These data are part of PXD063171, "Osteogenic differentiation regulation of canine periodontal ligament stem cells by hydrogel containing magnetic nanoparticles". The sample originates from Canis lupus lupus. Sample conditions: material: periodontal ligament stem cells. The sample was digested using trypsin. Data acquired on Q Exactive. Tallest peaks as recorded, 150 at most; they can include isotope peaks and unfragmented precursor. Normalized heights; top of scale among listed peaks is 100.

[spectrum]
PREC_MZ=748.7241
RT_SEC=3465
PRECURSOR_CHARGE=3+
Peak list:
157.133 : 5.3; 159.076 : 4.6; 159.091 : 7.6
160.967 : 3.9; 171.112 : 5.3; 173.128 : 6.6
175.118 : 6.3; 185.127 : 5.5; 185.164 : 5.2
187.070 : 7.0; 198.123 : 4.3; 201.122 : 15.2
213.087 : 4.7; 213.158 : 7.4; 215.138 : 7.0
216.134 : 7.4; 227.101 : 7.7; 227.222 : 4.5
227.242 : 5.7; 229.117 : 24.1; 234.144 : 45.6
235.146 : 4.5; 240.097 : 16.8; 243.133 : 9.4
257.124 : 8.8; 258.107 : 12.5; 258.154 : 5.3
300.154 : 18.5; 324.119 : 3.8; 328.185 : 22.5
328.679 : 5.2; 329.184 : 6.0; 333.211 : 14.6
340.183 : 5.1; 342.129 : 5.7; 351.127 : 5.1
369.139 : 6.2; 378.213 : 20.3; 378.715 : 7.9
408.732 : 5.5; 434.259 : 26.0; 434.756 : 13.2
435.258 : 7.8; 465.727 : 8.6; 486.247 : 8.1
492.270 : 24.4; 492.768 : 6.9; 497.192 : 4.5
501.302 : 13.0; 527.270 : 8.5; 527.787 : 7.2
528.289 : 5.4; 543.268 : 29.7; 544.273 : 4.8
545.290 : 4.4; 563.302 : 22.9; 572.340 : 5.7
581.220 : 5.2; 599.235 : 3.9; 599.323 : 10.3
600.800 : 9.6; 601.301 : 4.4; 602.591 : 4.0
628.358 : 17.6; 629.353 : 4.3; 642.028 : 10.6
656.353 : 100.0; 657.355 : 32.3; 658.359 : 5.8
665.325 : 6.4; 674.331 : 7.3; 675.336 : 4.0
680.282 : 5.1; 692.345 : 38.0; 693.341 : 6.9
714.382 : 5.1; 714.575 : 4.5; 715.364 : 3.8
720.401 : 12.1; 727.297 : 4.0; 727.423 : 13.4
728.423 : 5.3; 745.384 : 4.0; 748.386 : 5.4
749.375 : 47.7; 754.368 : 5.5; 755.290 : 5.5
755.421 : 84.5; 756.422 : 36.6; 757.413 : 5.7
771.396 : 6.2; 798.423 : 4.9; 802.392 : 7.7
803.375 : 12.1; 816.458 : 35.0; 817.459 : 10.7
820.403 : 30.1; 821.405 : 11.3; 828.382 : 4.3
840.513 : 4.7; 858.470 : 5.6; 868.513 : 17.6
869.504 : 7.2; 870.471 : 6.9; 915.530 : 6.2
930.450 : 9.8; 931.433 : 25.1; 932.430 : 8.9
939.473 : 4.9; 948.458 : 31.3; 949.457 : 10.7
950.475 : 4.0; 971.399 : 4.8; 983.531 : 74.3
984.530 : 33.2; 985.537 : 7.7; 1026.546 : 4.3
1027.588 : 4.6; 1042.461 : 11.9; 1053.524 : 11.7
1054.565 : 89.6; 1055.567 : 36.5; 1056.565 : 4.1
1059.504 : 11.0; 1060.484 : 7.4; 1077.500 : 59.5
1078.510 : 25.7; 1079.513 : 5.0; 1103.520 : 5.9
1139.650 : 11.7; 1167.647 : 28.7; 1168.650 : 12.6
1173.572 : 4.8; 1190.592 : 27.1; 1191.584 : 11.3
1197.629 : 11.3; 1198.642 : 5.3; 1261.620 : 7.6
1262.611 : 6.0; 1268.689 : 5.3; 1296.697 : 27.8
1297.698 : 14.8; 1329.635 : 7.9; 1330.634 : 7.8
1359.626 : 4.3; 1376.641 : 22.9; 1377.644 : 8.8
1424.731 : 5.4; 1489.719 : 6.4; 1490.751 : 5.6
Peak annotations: 234.14 = y2 +SK, 333.21 = y3 +V, 434.26 = y4 +T, 563.30 = y5 +E, 692.35 = y6 +E, 820.40 = y7 +Q, 948.46 = y8 +Q, 1077.50 = y9 +E, 1190.59 = y10 +L, 1261.62 = y11 +A, 1376.64 = y12 +D, 1489.72 = y13 +L, 258.15 = b2 +RT, 486.25 = b4 +PM, 543.27 = b5 +G, 656.35 = b6 +I, 328.68 = b6 2+, 755.42 = b7 +V, 378.21 = b7 2+, 434.76 = b8 2+ +L, 983.53 = b9 +D, 492.27 = b9 2+, 1054.57 = b10 +A, 527.79 = b10 2+, 1167.65 = b11 +L, 1296.70 = b12 +E, 216.13 = y2-H2O, 545.29 = y5-H2O, 674.33 = y6-H2O, 802.39 = y7-H2O, 803.38 = y7-NH3, 930.45 = y8-H2O, 931.43 = y8-NH3, 465.73 = y8-H2O 2+, 1060.48 = y9-NH3, 1359.63 = y12-NH3, 628.36 = a6, 727.42 = a7, 1139.65 = a11, 157.13 = int. AL-CO, 159.08 = int. DA-CO, 171.11 = int. GI, 173.13 = int. TV-CO, 185.13 = int. AL, 185.16 = int. IV-CO, 187.07 = int. DA, 201.12 = int. TV, 213.16 = int. IV, 215.14 = int. LE-CO, 229.12 = int. LD, 240.10 = int. EQ-H2O, 243.13 = int. LE, 257.12 = int. QQ, 258.11 = int. EQ, 300.15 = int. LDA, 328.19 = int. VLD, 235.15 = y2 13C, 378.72 = b7 2+ 13C, 435.26 = b8 2+ 13C, 492.77 = b9 2+ 13C, 528.29 = b10 2+ 13C, 544.27 = b5 13C, 657.36 = b6 13C, 658.36 = b6 13C2, 675.34 = y6-H2O 13C, 728.42 = a7 13C, 756.42 = b7 13C, 821.41 = y7 13C, 932.43 = y8-NH3 13C, 949.46 = y8 13C, 984.53 = b9 13C, 985.54 = b9 13C2, 1055.57 = b10 13C, 1056.57 = b10 13C2, 1078.51 = y9 13C, 1079.51 = y9 13C2, 1168.65 = b11 13C, 1297.70 = b12 13C, 1377.64 = y12 13C
Plausible peptides:
  RTPMGIVLDALEQQEETVSK - 0.99
Calculated mass: 2243.1467 Da | Mass error: +1.7 ppm | Explained intensity: 73% | Organism: Canis lupus | Order taken from the database: R1-T2, P3-M4, S19-K20